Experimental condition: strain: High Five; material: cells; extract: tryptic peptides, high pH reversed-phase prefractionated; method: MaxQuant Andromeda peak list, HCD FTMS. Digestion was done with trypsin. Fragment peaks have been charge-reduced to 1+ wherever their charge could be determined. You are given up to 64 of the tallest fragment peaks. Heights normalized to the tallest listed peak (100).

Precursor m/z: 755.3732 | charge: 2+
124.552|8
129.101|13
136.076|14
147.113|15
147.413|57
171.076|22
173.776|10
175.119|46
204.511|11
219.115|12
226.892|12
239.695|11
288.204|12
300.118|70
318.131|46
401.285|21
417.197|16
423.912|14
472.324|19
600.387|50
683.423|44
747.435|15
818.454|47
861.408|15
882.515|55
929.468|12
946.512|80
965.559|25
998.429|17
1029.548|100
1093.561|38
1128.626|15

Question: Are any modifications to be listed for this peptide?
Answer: Yes, it has oxidation on M5 and oxidation on M8.

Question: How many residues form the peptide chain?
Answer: It has 13 residues.

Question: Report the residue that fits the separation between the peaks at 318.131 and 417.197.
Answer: Gap of 99.066 observed, consistent with residue mass 99.068 for valine (V).

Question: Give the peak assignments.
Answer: 175.119 -> y(1) +R, 288.204 -> y(2) +I, 401.285 -> y(3) +L, 472.324 -> y(4) +A, 600.387 -> y(5) +Q, 818.454 -> y(7) +AM(+15.99), 946.512 -> y(8) +Q, 1093.561 -> y(9) +M(+15.99), 318.131 -> b(3) +STE, 417.197 -> b(4) +V, 683.423 -> y(6)-CH4SO, 882.515 -> y(8)-CH4SO, 1029.548 -> y(9)-CH4SO, 171.076 -> b(2)-H2O, 300.118 -> b(3)-H2O

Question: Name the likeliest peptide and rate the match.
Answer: STEVM(+15.99)QAM(+15.99)QALIR (confidence 99%)

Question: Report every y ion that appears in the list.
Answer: y1, y2, y3, y4, y5, y7, y8 and y9.

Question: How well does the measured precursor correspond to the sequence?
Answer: The theoretical value, m/z 755.3736, yields a relative error of -0.6 ppm.

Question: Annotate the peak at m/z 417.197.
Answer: The peak at m/z 417.197 comes from b(4), that is, the first 4 residues (STEV), charge 1+.

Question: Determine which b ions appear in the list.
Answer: b3 and b4.